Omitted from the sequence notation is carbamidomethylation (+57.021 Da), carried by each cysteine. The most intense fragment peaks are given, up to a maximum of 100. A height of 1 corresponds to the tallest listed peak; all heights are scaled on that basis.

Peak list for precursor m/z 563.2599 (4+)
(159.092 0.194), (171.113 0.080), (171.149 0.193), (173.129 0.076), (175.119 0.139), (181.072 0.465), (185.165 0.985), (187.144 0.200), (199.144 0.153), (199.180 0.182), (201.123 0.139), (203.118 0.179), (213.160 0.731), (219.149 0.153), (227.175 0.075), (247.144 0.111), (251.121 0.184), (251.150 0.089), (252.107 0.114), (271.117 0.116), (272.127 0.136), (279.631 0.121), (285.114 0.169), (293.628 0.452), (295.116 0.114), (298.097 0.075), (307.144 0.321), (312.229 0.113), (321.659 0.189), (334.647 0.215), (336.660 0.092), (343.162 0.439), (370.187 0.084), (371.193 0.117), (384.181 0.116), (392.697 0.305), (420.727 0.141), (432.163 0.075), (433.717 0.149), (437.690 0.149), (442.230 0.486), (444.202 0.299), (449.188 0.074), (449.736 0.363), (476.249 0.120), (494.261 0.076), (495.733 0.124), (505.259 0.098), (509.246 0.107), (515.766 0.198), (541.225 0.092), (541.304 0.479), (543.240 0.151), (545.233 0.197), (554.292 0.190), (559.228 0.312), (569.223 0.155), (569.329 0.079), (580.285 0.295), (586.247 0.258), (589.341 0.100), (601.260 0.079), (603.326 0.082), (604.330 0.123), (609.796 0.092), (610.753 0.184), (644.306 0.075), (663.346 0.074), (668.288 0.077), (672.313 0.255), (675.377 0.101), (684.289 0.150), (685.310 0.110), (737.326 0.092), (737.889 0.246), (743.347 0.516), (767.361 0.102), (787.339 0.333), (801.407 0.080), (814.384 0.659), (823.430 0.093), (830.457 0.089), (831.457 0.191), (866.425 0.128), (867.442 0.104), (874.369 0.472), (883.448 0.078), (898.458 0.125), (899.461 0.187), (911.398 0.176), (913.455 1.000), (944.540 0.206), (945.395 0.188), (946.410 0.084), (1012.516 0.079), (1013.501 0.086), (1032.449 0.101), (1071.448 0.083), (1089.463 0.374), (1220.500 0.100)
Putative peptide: (+43.01)-HNPGHVVVFMGSASDIDHCK
Estimated probability: 0.85
Modified residues: carbamylation on the N-terminus; Molecular formula: C95H144N30O30S2; Theoretical neutral mass: 2249.0106 Da; Intensity explained: 44%; Species: Nematostella vectensis; Precursor neutral mass: 2249.010 Da; Residues the ladder does not order: P3-G4, S12-A13, C19-K20
Labelled peaks: [(171.149, "internal-VV-28"), (181.072, "b1"), (199.144, "internal-VV"), (219.149, "internal-VF-28"), (247.144, "internal-VF"), (285.114, "b5-17^2"), (293.628, "b5^2"), (295.116, "b2"), (298.097, "internal-HC"), (307.144, "y2"), (334.647, "b6-17^2"), (336.660, "y5^2"), (343.162, "b6^2"), (384.181, "b7-17^2"), (392.697, "b7^2"), (432.163, "b4-17"), (433.717, "b8-17^2"), (437.690, "y7^2"), (442.230, "b8^2"), (444.202, "y3"), (449.188, "b4"), (515.766, "b9^2"), (545.233, "y10^2"), (559.228, "y4"), (569.223, "b5-17"), (586.247, "b5"), (609.796, "b11^2"), (610.753, "y11^2"), (644.306, "b12-18^2"), (668.288, "b6-17"), (672.313, "y5"), (684.289, "y12^2"), (685.310, "b6"), (767.361, "b7-17"), (787.339, "y6"), (866.425, "b8-17"), (874.369, "y7"), (883.448, "b8"), (1012.516, "b9-18"), (1013.501, "b9-17"), (1032.449, "y9"), (1071.448, "y10-18"), (1089.463, "y10"), (1220.500, "y11")]

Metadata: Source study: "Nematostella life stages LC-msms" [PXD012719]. Organism(s): Nematostella vectensis. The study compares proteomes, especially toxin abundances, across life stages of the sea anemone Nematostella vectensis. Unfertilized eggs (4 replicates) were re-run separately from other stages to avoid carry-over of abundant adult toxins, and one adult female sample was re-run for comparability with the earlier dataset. Protein digestion was performed with trypsin. The fragmentation method was HCD, and the measurements were made on Q Exactive.